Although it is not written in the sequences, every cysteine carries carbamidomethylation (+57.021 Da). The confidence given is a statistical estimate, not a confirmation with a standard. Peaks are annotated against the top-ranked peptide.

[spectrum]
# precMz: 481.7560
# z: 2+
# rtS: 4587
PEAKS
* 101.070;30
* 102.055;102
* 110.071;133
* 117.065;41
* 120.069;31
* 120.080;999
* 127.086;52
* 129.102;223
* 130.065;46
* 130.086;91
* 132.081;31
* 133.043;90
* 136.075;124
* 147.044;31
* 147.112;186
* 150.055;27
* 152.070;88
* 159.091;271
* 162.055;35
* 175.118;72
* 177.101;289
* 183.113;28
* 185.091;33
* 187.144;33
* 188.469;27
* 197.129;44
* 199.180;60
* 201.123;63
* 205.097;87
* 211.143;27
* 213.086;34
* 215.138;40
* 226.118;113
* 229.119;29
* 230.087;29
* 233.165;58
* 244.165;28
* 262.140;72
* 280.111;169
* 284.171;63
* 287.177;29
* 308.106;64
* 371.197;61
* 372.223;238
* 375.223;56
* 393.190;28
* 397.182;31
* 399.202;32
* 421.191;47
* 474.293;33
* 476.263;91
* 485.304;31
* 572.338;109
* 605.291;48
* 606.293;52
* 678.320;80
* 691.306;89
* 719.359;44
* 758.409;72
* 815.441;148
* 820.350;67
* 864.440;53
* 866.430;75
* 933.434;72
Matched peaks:
m/z 147.112: y1
m/z 372.223: y3
m/z 485.304: y4
m/z 572.338: y5
m/z 758.409: y6
m/z 815.441: y7
m/z 205.097: b2
m/z 129.102: y1-H2O
m/z 130.086: y1-NH3
m/z 371.197: y6-NH3(2+)
m/z 177.101: a2
m/z 183.113: internal-SL-H2O
m/z 201.123: internal-SL
m/z 211.143: internal-LP
m/z 226.118: internal-PQ
m/z 101.070: Q immonium
m/z 120.080: F immonium
m/z 159.091: W immonium
Best hit: FGWSLPQK (99%)
Formula: C47H67N11O11 | Calculated monoisotopic mass: 961.5022 Da | Explained intensity: 54% | Bond coverage: 6 of 7 | Residues the ladder does not order: P6-Q7

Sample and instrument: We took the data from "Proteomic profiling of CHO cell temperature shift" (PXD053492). Taxon: Cricetulus griseus. Enzymatic digestion was performed using trypsin. The mass spectrometer used was Orbitrap Eclipse, with HCD as the fragmentation method.